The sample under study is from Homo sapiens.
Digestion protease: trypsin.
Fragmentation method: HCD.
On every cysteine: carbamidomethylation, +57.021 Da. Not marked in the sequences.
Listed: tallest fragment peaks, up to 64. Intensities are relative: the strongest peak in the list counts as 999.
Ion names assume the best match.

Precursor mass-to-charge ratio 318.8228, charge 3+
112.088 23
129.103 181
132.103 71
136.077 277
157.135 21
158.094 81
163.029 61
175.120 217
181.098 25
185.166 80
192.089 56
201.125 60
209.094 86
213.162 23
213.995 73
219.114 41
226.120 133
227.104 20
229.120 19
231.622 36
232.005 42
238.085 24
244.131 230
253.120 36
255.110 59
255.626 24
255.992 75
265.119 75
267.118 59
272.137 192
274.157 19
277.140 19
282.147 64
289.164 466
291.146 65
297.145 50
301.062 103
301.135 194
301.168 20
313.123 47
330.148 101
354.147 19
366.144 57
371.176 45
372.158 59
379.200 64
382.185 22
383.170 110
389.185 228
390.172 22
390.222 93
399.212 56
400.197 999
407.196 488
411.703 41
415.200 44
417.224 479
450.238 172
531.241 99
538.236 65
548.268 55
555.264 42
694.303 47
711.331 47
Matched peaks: y1 at 175.120, y2 at 289.164, y3 at 417.224, y4 at 548.268, y5 at 711.331, b2 at 244.131, b3 at 407.196, b4 at 538.236, y1-NH3 at 158.094, y2-NH3 at 272.137, y3-H2O at 399.212, y3-NH3 at 400.197, y4-NH3 at 531.241, y5-NH3 at 694.303, y6-NH3++ at 411.703, b2-H2O at 226.120, b2-NH3 at 227.104, b3-H2O at 389.185, b3-NH3 at 390.172, a3 at 379.200, immonium R-NH3 at 112.088, immonium Y at 136.077
Plausible peptides:
1. DKYMQNR: 0.99
Chemical formula: C39H63N13O13S | Calculated monoisotopic mass: 953.4389 Da | Precursor mass error: +8.0 ppm | Bonds covered: 5 of 6 | Measured neutral mass: 953.447 Da | Order not fixed by the main ion series: D1-K2